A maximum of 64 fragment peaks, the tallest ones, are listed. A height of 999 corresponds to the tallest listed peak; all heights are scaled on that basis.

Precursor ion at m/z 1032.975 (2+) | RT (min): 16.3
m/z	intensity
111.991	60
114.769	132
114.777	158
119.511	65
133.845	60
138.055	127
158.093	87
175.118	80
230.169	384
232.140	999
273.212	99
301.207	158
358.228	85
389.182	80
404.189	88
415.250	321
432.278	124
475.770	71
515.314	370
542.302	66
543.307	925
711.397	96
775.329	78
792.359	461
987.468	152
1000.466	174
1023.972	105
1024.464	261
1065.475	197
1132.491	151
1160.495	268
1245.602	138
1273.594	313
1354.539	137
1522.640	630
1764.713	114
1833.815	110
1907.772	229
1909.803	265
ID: (+229.16)-AGGQPAC(+57.02)EC(+57.02)LPGYAGDGR (99%)
Modified residues: a TMT 6/10/11-plex tag on the N-terminus, carbamidomethylation on C7 and carbamidomethylation on C9
Calculated mass: 2063.9356 Da
Intensity explained: 79%
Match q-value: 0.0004
From protein: Nidogen 2 (NID2, A0A8V0ZB31)
Organism: Gallus gallus
Labelled peaks:
111.991	60	unknown
114.769	132	unknown
114.777	158	unknown
119.511	65	unknown
133.845	60	unknown
138.055	127	unknown
158.093	87	y_1-NH3
175.118	80	y_1
230.169	384	intact tag
232.140	999	y_2
273.212	99	a_1
301.207	158	b_1
358.228	85	b_2
389.182	80	int(PGYA)
404.189	88	y_4
415.250	321	b_3
432.278	124	unknown
475.770	71	unknown
515.314	370	a_4
542.302	66	unknown
543.307	925	b_4
711.397	96	b_6
775.329	78	y_8-NH3
792.359	461	y_8
987.468	152	unknown
1000.466	174	b_8
1023.972	105	p-H2O++
1024.464	261	p-NH3++
1065.475	197	y_10
1132.491	151	unknown
1160.495	268	b_9
1245.602	138	unknown
1273.594	313	b_10
1354.539	137	y_12
1522.640	630	y_14
1764.713	114	y_17
1833.815	110	b_16
1907.772	229	unknown
1909.803	265	unknown

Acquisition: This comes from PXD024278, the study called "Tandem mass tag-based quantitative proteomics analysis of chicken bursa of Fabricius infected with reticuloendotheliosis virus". Origin (species): Gallus gallus. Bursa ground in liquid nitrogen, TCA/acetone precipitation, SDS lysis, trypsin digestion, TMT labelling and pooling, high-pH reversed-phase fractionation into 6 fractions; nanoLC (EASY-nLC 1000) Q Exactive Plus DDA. The sample: strain: specific-pathogen-free chicken; material: bursa of Fabricius; fraction: 5. Digestion protease: trypsin. Spectra from Q Exactive Plus, fragmentation method HCD.